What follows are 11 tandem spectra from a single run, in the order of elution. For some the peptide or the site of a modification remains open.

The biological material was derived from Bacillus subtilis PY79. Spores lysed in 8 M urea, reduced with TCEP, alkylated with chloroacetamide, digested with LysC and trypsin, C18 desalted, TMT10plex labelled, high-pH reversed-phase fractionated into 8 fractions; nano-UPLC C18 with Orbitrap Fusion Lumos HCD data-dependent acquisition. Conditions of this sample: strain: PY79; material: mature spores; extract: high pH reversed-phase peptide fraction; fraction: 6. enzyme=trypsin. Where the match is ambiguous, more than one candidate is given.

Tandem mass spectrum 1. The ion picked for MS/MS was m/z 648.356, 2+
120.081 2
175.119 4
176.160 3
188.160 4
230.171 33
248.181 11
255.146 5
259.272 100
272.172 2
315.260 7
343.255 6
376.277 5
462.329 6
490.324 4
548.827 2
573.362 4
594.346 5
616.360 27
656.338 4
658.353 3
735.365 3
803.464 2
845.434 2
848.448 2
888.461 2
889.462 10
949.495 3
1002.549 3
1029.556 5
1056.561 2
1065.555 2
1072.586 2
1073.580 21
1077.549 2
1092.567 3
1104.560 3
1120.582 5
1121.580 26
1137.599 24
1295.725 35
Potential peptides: {"[+229.1629]-IFM[+15.9949]PSTTPR via the M+1 peak": "85%"}
Intensity explained: 23%
Backbone bonds with an ion: 5 of 8
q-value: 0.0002
Precursor neutral mass: 1294.697 Da (M+1 peak)
Fragment ions:
Imm-F	120.081
y1	175.119
whole tag	230.171
y2-NH3	255.146
y2	272.172
a1	315.260
b1	343.255
a2	462.329
b2	490.324
b3-CH4SO	573.362
y6	658.353
y8-CH4SO	888.461
y8-CH4SO M+1	889.462

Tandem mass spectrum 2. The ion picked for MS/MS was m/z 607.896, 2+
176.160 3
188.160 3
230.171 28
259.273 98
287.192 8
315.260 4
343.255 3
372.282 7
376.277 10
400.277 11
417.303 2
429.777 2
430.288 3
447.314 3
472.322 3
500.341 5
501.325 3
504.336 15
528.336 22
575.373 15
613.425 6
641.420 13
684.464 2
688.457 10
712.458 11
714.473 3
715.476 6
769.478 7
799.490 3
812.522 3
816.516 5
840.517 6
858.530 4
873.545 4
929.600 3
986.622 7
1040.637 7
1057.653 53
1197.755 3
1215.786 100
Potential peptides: {"[+229.1629]-ISAPIQK[+229.1629]": "60%"}
Precursor neutral mass: 1213.777 Da
Fragment ions:
whole tag	230.171
a1	315.260
b1	343.255
y1	376.277
b2	430.288
b3	501.325
y2	504.336
y4	714.473

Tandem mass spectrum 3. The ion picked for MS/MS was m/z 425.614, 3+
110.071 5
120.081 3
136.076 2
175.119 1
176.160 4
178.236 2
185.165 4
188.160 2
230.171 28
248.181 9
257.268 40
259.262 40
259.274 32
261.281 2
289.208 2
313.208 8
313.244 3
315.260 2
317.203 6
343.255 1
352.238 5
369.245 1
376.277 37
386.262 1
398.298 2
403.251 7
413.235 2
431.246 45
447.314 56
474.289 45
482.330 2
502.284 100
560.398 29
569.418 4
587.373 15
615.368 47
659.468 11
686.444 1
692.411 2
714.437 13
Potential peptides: {"[+229.1629]-SNAIVLAK[+229.1629] via the M+1 peak": "99%"}
Intensity explained: 71%
Backbone bonds with an ion: 7 of 7
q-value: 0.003
Precursor neutral mass: 1273.820 Da (M+1 peak)
Fragment ions:
whole tag	230.171
a1	289.208
b1	317.203
y1	376.277
a2	403.251
b2-H2O	413.235
b2	431.246
y2	447.314
a3	474.289
b3	502.284
y3	560.398
a4	587.373
b4	615.368
y4	659.468
a5	686.444
b5	714.437

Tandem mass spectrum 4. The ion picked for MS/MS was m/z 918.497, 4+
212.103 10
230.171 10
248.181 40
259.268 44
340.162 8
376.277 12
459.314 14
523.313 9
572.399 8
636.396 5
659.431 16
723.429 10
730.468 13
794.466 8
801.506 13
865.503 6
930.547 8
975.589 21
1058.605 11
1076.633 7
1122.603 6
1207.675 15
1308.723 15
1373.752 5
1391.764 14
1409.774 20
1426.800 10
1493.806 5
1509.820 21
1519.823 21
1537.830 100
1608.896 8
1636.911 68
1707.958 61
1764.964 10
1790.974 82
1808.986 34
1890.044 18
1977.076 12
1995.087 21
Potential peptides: {"[+229.1629]-SSVK[+229.1629]DTMTTQVATVSPNQTIQEAASLM[+15.9949]K[+229.1629] via the M+1 peak": "90%", "[+229.1629]-SSVK[+229.1629]DTMTTQVATVSPN[+0.9840]QTIQEAASLM[+15.9949]K[+229.1629]": "5%"}
Intensity explained: 76%
Backbone bonds with an ion: 16 of 27
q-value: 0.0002
Precursor neutral mass: 3669.959 Da (M+1 peak)
Fragment ions, taking the likeliest candidate:
internal PN	212.103
whole tag	230.171
internal PNQ	340.162
y1	376.277
y2-CH4SO	459.314
y2	523.313
y3-CH4SO	572.399
y3	636.396
y4-CH4SO	659.431
y4	723.429
y5-CH4SO	730.468
y5	794.466
y6-CH4SO	801.506
y6	865.503
y7-CH4SO	930.547
b5	975.589
y8-CH4SO	1058.605
b6	1076.633
y8	1122.603
b7	1207.675
b8	1308.723
b9-H2O	1391.764
b9	1409.774
b10-H2O	1519.823
b10	1537.830
a11	1608.896
b11	1636.911
b13-H2O	1790.974
b13	1808.986
b14-H2O	1890.044
b15-H2O	1977.076
b15	1995.087

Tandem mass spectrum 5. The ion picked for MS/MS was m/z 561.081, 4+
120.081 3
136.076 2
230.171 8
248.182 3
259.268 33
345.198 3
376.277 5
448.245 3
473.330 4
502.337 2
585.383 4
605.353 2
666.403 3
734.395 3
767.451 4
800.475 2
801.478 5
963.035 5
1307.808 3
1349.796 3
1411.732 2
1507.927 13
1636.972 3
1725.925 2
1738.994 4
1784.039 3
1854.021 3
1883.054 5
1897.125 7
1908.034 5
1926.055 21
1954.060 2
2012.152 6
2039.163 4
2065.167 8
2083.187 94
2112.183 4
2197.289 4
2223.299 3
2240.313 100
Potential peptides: {"[+229.1629]-DLFETVLNVEK[+229.1629]PK[+229.1629] plus a sodium ion in place of a proton (+21.982 Da), site not determined": "40%"}
Precursor neutral mass: 2240.295 Da
Fragment ions:
Imm-F	120.081
whole tag	230.171
b1	345.198
y1	376.277
y2	473.330
b3	605.353
b4	734.395
y7	1307.808
b10	1411.732
y9	1507.927
y10	1636.972
y11	1784.039
y12	1897.125

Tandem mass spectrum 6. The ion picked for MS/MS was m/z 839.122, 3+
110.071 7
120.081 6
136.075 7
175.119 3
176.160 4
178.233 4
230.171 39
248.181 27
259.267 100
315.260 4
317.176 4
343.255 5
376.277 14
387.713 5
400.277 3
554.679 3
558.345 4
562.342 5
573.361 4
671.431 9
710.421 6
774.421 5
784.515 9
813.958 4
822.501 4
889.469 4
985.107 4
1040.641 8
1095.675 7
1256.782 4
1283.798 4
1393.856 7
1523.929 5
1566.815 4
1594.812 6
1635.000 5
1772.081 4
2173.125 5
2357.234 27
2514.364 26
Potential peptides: none found
Precursor neutral mass: 2514.344 Da

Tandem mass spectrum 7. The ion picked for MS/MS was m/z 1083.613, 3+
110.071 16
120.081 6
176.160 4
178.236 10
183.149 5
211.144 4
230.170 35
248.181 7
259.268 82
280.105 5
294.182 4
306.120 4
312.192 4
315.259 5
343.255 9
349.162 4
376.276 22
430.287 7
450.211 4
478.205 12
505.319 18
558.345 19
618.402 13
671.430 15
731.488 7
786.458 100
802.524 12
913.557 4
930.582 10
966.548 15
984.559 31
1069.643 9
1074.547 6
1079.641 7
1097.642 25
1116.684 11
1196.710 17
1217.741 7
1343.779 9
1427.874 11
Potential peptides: {"[+229.1629]-LSQLDPTIVFPGHGEPITSVQALIEK[+229.1629] via the M+1 peak": "99%"}
Intensity explained: 80%
Backbone bonds with an ion: 18 of 25
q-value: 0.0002
Precursor neutral mass: 3247.817 Da (M+1 peak)
Fragment ions:
Imm-H	110.071
Imm-F	120.081
internal PI-CO	183.149
internal PI	211.144
whole tag	230.170
internal PTI-H2O	294.182
internal PTI	312.192
a1	315.259
b1	343.255
internal PGHG	349.162
y1	376.276
b2	430.287
internal PGHGE	478.205
y2	505.319
b3	558.345
y3	618.402
b4	671.430
y4	731.488
b5	786.458
y5	802.524
y6-NH3	913.557
y6	930.582
b7-H2O	966.548
b7	984.559
a8	1069.643
b8-H2O	1079.641
b8	1097.642
y8	1116.684
b9	1196.710
y9	1217.741
b10	1343.779
y11	1427.874

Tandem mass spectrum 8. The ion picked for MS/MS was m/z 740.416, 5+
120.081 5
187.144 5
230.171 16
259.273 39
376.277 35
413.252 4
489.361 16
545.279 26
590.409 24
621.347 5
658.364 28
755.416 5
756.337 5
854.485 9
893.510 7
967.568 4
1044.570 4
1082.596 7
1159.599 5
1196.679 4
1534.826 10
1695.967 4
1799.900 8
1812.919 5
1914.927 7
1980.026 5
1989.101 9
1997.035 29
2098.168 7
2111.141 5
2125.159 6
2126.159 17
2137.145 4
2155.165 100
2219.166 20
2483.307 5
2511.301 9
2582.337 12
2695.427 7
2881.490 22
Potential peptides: {"[+229.1629]-EADIPVIN[+0.9840]GLTDK[+229.1629]YHPC[+57.0215]QALADLLTIK[+229.1629] via the M+1 peak": "90%"}
Intensity explained: 47%
Backbone bonds with an ion: 15 of 26
Precursor neutral mass: 3697.044 Da (M+1 peak)
Fragment ions:
whole tag	230.171
y1	376.277
y2	489.361
b3	545.279
y3	590.409
b4	658.364
b5	755.416
b6	854.485
b7	967.568
b8	1082.596
b14	1989.101
a15	2098.168
b15	2126.159
a18	2483.307
b18	2511.301
b19	2582.337
b20	2695.427
b22	2881.490

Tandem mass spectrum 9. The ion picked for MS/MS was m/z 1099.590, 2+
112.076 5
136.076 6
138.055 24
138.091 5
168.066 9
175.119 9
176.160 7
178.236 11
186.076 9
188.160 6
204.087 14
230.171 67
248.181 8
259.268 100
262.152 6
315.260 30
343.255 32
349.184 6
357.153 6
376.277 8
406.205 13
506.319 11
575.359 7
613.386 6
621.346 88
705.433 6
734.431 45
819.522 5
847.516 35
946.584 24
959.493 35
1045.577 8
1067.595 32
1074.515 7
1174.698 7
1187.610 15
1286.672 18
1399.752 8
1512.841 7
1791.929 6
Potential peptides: {"[+229.1629]-IYDLIVLN[+0.9840]NVLGGSM[+15.9949]SSR via the M+1 peak": "85%"}
Intensity explained: 61%
Backbone bonds with an ion: 10 of 17
Precursor neutral mass: 2197.165 Da (M+1 peak)
Fragment ions:
Imm-Y	136.076
y1	175.119
whole tag	230.171
y2	262.152
a1	315.260
b1	343.255
y3	349.184
b2	506.319
b3	621.346
b4	734.431
a5	819.522
b5	847.516
b6	946.584
y10-CH4SO	959.493
y11-CH4SO	1074.515
b8	1174.698
y12-CH4SO	1187.610
y13-CH4SO	1286.672
y14-CH4SO	1399.752
y15-CH4SO	1512.841

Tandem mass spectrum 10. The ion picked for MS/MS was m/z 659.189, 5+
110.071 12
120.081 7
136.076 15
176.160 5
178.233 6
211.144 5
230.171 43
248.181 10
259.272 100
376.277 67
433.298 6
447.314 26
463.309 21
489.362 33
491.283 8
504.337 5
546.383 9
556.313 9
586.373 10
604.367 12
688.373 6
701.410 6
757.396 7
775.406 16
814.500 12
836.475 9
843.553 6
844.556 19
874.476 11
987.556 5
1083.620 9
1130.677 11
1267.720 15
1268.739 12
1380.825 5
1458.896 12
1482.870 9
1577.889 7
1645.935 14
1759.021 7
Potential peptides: {"[+229.1629]-ITFSGTLTVGALAEELGK[+229.1629]EPSELIK[+229.1629] via the M+1 peak": "30%", "[+229.1629]-ITFSGTLTVGALAEELGK[+229.1629]EPSEIIK[+229.1629] via the M+1 peak": "30%"}
Precursor neutral mass: 3290.909 Da (M+1 peak)
Fragment ions, taking the likeliest candidate:
Imm-F	120.081
whole tag	230.171
y1	376.277
y2	489.362
b6	836.475
y9	1458.896

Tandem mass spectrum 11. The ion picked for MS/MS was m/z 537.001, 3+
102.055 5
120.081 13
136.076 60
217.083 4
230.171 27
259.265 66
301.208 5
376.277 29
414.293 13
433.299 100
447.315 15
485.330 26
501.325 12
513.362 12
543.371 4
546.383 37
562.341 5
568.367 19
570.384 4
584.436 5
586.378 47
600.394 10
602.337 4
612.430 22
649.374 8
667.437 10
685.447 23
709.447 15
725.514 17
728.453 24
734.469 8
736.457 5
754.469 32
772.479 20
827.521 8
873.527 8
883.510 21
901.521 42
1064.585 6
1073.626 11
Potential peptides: {"[+229.1629]-LLGVIYASDAK[+229.1629] via the M+1 peak": "99%"}
Intensity explained: 25%
Backbone bonds with an ion: 7 of 10
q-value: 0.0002
Precursor neutral mass: 1607.981 Da (M+1 peak)
Fragment ions:
Imm-Y	136.076
whole tag	230.171
y1	376.277
y2	447.315
b3	513.362
y3	562.341
a4	584.436
b4	612.430
y4	649.374
b5	725.514